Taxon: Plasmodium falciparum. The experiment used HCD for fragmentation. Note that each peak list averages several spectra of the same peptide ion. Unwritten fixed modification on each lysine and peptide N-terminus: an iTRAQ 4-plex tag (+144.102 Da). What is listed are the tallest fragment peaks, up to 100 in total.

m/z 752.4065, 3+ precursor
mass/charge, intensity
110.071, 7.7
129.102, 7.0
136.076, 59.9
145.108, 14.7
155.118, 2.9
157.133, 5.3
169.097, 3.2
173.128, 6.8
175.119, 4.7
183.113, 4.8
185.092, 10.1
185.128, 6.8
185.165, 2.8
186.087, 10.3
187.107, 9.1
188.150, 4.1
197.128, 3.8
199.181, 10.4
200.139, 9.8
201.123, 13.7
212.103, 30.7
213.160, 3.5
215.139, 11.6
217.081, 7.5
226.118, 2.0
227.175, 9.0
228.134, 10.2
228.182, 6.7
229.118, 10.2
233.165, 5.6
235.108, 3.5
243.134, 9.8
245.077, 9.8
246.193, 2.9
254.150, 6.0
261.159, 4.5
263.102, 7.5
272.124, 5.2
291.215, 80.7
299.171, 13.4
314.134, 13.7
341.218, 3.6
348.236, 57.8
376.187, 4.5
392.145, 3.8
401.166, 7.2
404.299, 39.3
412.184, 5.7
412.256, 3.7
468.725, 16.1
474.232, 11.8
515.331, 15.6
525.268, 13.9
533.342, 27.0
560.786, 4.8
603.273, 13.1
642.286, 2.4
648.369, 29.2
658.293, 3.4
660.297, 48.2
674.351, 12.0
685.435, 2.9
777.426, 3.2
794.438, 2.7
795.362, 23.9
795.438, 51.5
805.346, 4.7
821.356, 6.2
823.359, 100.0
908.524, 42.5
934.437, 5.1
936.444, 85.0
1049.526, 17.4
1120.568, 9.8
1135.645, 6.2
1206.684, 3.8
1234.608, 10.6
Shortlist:
#1 AEEEGYLLANILFDELK [0.99]
Modifications: only the fixed ones | Explained intensity: 74% | Bonds covered: 14 of 16 | Residues the ladder does not order: A1-E3
Fragment matches: 136.076 = imm. Y, 145.108 = tag ion, 157.133 = LA-CO internal, 185.128 = LA internal, 186.087 = AN internal, 188.150 = a1, 199.181 = LL-CO internal, 200.139 = NI-CO internal, 215.139 = EL-CO internal, 217.081 = DE-CO internal, 227.175 = LL internal, 228.134 = NI internal, 233.165 = LF-CO internal, 235.108 = FD-CO internal, 243.134 = EL internal, 245.077 = DE internal, 261.159 = LF internal, 263.102 = FD internal, 291.215 = y1, 299.171 = LAN internal, 341.218 = NIL internal, 376.187 = LFD internal, 392.145 = FDE internal, 404.299 = y2, 412.256 = LLAN internal, 474.232 = b3, 515.331 = y3-H2O, 533.342 = y3, 603.273 = b4, 642.286 = b5-H2O, 648.369 = y4, 660.297 = b5, 777.426 = y5-H2O, 795.362 = a6, 795.438 = y5, 805.346 = b6-H2O, 823.359 = b6, 908.524 = y6, 936.444 = b7, 1049.526 = b8, 1120.568 = b9, 1135.645 = y8, 1206.684 = y9, 1234.608 = b10